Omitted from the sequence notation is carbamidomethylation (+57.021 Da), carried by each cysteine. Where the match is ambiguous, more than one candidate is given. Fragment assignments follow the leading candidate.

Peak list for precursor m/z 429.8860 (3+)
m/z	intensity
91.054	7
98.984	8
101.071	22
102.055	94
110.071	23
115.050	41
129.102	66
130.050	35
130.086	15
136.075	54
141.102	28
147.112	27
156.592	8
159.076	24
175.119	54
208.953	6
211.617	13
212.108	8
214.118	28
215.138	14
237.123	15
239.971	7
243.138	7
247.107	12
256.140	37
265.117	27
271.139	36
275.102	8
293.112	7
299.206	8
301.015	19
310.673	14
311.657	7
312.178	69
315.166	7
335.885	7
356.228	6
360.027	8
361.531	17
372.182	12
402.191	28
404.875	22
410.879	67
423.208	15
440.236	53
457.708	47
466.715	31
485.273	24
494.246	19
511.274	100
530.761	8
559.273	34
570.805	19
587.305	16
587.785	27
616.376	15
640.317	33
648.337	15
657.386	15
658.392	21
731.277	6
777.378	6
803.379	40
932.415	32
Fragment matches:
175.12 → y1 +R
312.18 → y2 +H
156.59 → y2++
440.24 → y3 +Q
511.27 → y4 +A
256.14 → y4++
640.32 → y5 +E
803.38 → y6 +Y
402.19 → y6++
932.42 → y7 +E
466.72 → y7++
587.79 → y8++ +K(+114.04)
356.23 → b2 +LK(+114.04)
485.27 → b3 +E
243.14 → b3++
648.34 → b4 +Y
777.38 → b5 +E
423.21 → y3-NH3
212.11 → y3-NH3++
494.25 → y4-NH3
311.66 → y5-H2O++
457.71 → y7-H2O++
265.12 → internal EY-CO
275.10 → internal EY-H2O
293.11 → internal EY
101.07 → imm. Q
102.06 → imm. E
110.07 → imm. H
136.08 → imm. Y
Top hit: LK(+114.04)EYEAQHR, 99%
Formula: C55H86N18O18
Precursor error: -0.4 ppm
Explained intensity: 56%
Protein match: SAM and SH3 domain-containing protein 1 (Sash1, P59808)
Position in protein: 203-211
Neutral mass: 1286.636 Da
Residues whose order the peaks leave open: none

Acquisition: The sample was taken from Mus musculus. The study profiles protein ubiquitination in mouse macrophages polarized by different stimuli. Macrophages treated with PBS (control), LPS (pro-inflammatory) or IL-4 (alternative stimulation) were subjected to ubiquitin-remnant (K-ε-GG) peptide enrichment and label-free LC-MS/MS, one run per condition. Recorded for this sample: material: macrophages; treatment: vehicle (PBS); extract: K-ε-GG ubiquitin remnant peptide enrichment. Peptides were generated by digestion with trypsin. Acquisition details: instrument Q Exactive, fragmentation HCD.